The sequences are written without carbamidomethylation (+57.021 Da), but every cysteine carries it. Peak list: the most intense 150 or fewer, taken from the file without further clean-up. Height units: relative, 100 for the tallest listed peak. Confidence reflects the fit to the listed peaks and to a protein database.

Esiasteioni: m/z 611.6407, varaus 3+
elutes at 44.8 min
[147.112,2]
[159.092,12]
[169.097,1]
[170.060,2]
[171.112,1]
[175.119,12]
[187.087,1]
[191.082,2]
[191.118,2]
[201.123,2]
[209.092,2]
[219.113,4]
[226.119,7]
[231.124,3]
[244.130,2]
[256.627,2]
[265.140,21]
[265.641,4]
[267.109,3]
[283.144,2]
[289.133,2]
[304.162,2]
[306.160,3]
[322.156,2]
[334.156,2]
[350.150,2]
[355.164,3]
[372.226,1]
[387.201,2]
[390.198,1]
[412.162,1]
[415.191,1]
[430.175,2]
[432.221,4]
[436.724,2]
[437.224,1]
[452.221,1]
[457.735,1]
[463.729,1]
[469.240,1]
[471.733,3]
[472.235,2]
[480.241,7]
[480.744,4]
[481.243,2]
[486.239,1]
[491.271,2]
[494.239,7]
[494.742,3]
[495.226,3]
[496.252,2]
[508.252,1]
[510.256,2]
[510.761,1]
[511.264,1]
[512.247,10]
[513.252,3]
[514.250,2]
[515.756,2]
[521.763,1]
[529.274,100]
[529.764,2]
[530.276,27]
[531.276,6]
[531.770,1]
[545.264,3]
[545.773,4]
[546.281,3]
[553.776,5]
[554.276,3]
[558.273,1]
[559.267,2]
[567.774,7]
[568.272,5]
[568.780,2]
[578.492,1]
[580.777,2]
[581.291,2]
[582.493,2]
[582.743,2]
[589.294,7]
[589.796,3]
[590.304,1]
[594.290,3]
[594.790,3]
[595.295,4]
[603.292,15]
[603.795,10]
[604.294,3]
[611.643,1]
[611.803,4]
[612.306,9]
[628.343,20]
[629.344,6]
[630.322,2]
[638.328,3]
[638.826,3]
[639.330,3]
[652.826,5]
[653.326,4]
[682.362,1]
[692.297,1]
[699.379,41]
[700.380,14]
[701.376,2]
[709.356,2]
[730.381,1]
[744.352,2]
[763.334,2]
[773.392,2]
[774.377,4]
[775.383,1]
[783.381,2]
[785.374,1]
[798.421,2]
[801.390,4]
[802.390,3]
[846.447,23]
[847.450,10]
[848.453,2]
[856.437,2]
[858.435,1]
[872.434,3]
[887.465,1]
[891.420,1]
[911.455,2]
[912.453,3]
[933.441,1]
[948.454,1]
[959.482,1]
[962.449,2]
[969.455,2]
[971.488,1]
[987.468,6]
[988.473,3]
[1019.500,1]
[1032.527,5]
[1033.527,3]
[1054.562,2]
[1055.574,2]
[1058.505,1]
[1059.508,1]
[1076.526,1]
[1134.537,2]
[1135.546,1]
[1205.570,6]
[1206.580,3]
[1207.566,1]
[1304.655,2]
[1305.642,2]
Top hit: DKKHEYWFAVPQER - very high
Mods: none
Elemental formula: C85H121N23O23
Theoretical neutral mass: 1831.9006 Da
Cleavages seen: 11 of 13
Protein: Oxidation resistance protein 1 (Oxr1, Q4KMM3)
Protein positions: 578-591
Species: Mus musculus
Measured neutral mass: 1831.900 Da
Order not fixed by the main ion series: D1-K2, H4-E5
Ion assignments:
  175.119 y(1)
  304.162 y(2)
  432.221 y(3)
  529.274 y(4)
  265.140 y(4)^2
  628.343 y(5)
  699.379 y(6)
  846.447 y(7)
  1032.527 y(8)
  244.130 b(2)
  372.226 b(3)
  638.328 b(5)
  801.390 b(6)
  987.468 b(7)
  494.239 b(7)^2
  1134.537 b(8)
  567.774 b(8)^2
  1205.570 b(9)
  603.292 b(9)^2
  1304.655 b(10)
  652.826 b(10)^2
  415.191 y(3)-NH3
  511.264 y(4)-H2O
  512.247 y(4)-NH3
  256.627 y(4)-NH3^2
  306.160 y(5)-NH3^2
  508.252 y(8)-NH3^2
  589.294 y(9)-H2O^2
  226.119 b(2)-H2O
  491.271 b(4)-H2O
  783.381 b(6)-H2O
  969.455 b(7)-H2O
  594.290 b(9)-H2O^2
  773.392 a(6)
  611.643 precursor^3
  171.112 internal-AV
  191.118 internal-FA-CO
  219.113 internal-FA
  267.109 internal-HE
  322.156 internal-YW-CO
  334.156 internal-WF
  350.150 internal-YW
  355.164 internal-PQE
  412.162 internal-HEY-H2O
  430.175 internal-HEY
  159.092 W immonium
  265.641 y(4)^2 isotope
  494.742 b(7)^2 isotope
  513.252 y(4)-NH3 isotope
  530.276 y(4) isotope
  531.276 y(4) 2nd isotope
  568.272 b(8)^2 isotope
  589.796 y(9)-H2O^2 isotope
  594.790 b(9)-H2O^2 isotope
  595.295 b(9)-H2O^2 2nd isotope
  603.795 b(9)^2 isotope
  604.294 b(9)^2 2nd isotope
  629.344 y(5) isotope
  653.326 b(10)^2 isotope
  700.380 y(6) isotope
  802.390 b(6) isotope
  847.450 y(7) isotope
  848.453 y(7) 2nd isotope
  988.473 b(7) isotope
  1033.527 y(8) isotope
  1135.546 b(8) isotope
  1206.580 b(9) isotope

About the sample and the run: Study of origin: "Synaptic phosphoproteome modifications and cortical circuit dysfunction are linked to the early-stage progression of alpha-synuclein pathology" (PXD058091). The sample was obtained from Mus musculus. Recorded for this sample: strain: C57; material: sensorimotor cortex homogenate; treatment: alpha-synuclein preformed fibrils; time: 3 months post-injection; extract: phosphopeptide enrichment (PolyMAC). Protease: trypsin. Which instrument and fragmentation? Orbitrap Fusion Lumos and HCD.